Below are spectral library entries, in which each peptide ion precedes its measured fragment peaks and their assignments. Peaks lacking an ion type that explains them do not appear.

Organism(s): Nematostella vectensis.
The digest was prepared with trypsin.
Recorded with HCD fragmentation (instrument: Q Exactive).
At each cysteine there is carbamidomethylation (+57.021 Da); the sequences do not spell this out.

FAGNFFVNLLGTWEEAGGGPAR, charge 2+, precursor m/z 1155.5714
BEGIN PEAKS
(219.113 4) "b2"
(276.132 3) "b3"
(345.154 4) "int GTW"
(390.176 11) "b4"
(457.249 4) "y5"
(514.271 13) "y6"
(520.219 9) "b5-17"
(537.246 14) "b5"
(585.309 14) "y7"
(667.289 12) "b6-17"
(684.313 5) "b6"
(714.351 11) "y8"
(766.360 9) "b7-17"
(783.378 3) "b7"
(843.400 15) "y9"
(993.485 5) "b9-17"
(1029.480 19) "y10"
(1106.572 5) "b10-17"
(1130.534 15) "y11"
(1169.532 8) "y12-18"
(1187.542 100) "y12"
(1300.629 51) "y13"
(1413.717 21) "y14"
(1527.752 43) "y15"
(1626.822 27) "y16"
(1773.891 21) "y17"
END PEAKS
How sure: high, 99%

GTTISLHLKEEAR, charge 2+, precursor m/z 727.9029
BEGIN PEAKS
(110.072 33) "imm. H"
(175.119 45) "y1"
(187.144 22) "int TI-28"
(215.140 10) "int TI"
(242.113 87) "b3-18"
(246.156 100) "y2"
(260.124 24) "b3"
(355.198 12) "b4-18"
(375.199 26) "y3"
(441.742 25) "y7^2+"
(442.235 21) "b5-18"
(498.284 12) "y8^2+"
(504.241 24) "y4"
(541.802 34) "y9^2+"
(598.344 21) "y10^2+"
(632.339 60) "y5"
(648.866 26) "y11^2+"
(649.367 28) "y11^2+ isotope"
(710.386 29) "b7"
(718.898 49) "precursor-18^2+"
(745.419 74) "y6"
(882.479 97) "y7"
(995.557 37) "y8"
(1082.596 87) "y9"
(1195.673 10) "y10"
END PEAKS
How sure: high, 99%

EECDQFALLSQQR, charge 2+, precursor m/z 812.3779
BEGIN PEAKS
(120.081 17) "imm. F"
(133.043 33) "imm. C(cam)"
(175.119 37) "y1"
(241.082 19) "b2-18"
(244.093 19) "int DQ"
(276.065 21) "int CD"
(303.177 19) "y2"
(401.113 33) "b3-18"
(404.124 34) "int CDQ"
(431.237 22) "y3"
(516.139 18) "b4-18"
(518.269 92) "y4"
(533.166 15) "int ECDQ"
(631.353 100) "y5"
(644.200 17) "b5-18"
(744.435 65) "y6"
(791.268 22) "b6-18"
(815.474 84) "y7"
(962.544 64) "y8"
(1090.599 20) "y9"
(1205.628 19) "y10"
END PEAKS
How sure: high, 99%